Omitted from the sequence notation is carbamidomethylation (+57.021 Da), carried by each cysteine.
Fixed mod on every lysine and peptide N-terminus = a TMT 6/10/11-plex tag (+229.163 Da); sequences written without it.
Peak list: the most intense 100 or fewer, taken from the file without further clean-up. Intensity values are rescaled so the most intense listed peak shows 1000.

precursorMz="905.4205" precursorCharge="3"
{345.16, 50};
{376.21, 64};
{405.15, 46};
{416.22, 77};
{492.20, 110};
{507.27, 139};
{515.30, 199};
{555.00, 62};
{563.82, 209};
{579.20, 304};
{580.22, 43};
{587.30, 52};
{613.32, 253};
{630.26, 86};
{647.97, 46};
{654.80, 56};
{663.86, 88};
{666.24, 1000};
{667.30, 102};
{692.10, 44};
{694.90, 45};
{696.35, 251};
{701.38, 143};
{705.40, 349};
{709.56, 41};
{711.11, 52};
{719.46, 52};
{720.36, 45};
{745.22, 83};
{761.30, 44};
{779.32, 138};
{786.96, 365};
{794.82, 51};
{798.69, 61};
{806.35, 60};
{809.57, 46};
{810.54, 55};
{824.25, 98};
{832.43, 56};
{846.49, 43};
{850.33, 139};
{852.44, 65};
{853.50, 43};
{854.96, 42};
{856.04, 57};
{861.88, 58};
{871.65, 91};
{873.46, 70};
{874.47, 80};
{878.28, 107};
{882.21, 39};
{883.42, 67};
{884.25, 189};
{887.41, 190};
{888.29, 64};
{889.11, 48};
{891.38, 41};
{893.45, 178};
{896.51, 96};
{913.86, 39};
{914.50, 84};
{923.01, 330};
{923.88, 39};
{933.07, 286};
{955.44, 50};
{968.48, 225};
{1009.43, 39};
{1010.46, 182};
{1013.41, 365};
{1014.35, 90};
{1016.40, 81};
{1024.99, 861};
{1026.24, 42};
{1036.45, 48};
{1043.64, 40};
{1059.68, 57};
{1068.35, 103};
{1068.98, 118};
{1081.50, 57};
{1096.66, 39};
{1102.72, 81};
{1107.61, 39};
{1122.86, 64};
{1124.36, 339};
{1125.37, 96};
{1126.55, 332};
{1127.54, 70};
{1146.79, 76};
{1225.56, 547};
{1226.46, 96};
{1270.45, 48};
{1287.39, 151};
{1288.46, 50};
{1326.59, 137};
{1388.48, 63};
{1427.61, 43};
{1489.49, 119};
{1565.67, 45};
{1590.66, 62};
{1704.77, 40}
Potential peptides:
#1 YEDYNVIVTTYNCAISSSDDR - firm
Mods: only the fixed ones
Elemental formula: C113[13C]4H177N28[15N]O43S
Calculated mass: 2713.2380 Da
Mass error: +0.6 ppm
Bonds covered: 14 of 20
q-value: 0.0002
Protein match: SWI/SNF-related matrix-associated actin-dependent regulator of chromatin subfamily A containing DEAD/H box 1 (SMARCAD1, Q9H4L7)
Position in protein: 594-614
Species: Homo sapiens
Measured neutral mass: 2713.240 Da
Residues the ladder does not order: Y1-N5, D19-R21
Fragment assignments: [(405.15, "y_3"), (492.20, "y_4"), (579.20, "y_5"), (666.24, "y_6"), (779.32, "y_7"), (850.33, "y_8"), (1010.46, "y_9"), (1124.36, "y_10"), (1287.39, "y_11"), (1388.48, "y_12"), (694.90, "y_12++"), (1489.49, "y_13"), (745.22, "y_13++"), (794.82, "y_14++"), (914.50, "b_5"), (1013.41, "b_6"), (507.27, "b_6++"), (1126.55, "b_7"), (563.82, "b_7++"), (1225.56, "b_8"), (613.32, "b_8++"), (1326.59, "b_9"), (663.86, "b_9++"), (1427.61, "b_10"), (1590.66, "b_11"), (1704.77, "b_12"), (933.07, "b_13++"), (968.48, "b_14++"), (1024.99, "b_15++"), (1068.98, "b_16++"), (761.30, "y_7-H2O"), (832.43, "y_8-H2O"), (705.40, "b_10-H2O++"), (786.96, "b_11-H2O++"), (1016.40, "b_15-H2O++ or b_15-NH3++"), (580.22, "y_5 iso1"), (667.30, "y_6 iso1"), (1014.35, "b_6 iso1"), (1125.37, "y_10 iso1"), (1127.54, "b_7 iso1"), (1226.46, "b_8 iso1"), (1288.46, "y_11 iso1")]

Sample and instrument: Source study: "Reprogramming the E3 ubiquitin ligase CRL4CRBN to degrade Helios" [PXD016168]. Species of origin: Homo sapiens. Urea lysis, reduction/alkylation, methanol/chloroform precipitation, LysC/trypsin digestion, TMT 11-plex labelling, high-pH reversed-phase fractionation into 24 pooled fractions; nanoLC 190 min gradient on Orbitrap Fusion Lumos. Conditions of this sample: run type: fraction series; strain: Jurkat; material: cells; health: T-cell acute lymphoblastic leukemia cell line; time: 4 hours; tmt channels: vehicle (DMSO) x3, ALV1 1 µM, ALV2 1 µM; fraction: 4. The sample was digested using trypsin. Instrument and fragmentation method: Orbitrap Fusion Lumos, CID. Fragment m/z values are accurate only to about 0.5.